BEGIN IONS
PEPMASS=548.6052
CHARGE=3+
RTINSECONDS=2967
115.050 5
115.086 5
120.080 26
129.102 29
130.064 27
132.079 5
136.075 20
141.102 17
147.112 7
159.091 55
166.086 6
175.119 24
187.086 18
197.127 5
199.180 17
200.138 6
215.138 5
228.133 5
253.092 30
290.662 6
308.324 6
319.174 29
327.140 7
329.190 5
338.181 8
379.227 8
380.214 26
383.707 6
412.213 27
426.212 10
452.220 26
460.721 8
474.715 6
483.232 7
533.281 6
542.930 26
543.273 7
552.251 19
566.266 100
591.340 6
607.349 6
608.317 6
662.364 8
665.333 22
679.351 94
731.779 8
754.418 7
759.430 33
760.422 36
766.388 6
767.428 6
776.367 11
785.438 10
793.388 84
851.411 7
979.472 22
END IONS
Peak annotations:
- immonium Y, 136.075
- immonium W, 159.091
- y1, 175.119
- internal NL-CO, 200.138
- internal NL, 228.133
- b2, 253.092
- y2, 338.181
- b6^2, 426.212
- y3, 452.220
- b7-NH3^2, 474.715
- b7^2, 483.232
- precursor-NH3^3, 542.930
- b4, 552.251
- y4, 566.266
- b5, 665.333
- y5, 679.351
- y6-NH3, 776.367
- y6, 793.388
- b6, 851.411
- y7, 979.472
Putative IDs:
#1 HDGK(gg)LWNLNNYR (99%)
PTMs: a diglycine remnant of ubiquitin on K4
Share of listed intensity explained: 57%
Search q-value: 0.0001
Species: Mus musculus
Precursor neutral mass: 1642.794 Da
Residues the ladder does not order: H1-D2, G3-K4

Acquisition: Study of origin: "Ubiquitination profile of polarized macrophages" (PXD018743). The analysed material came from Mus musculus. Sample details: material: macrophages; treatment: interleukin-4; extract: K-ε-GG ubiquitin remnant peptide enrichment. Protein digestion was performed with trypsin. Peptides were fragmented with HCD and the spectra were recorded on Q Exactive.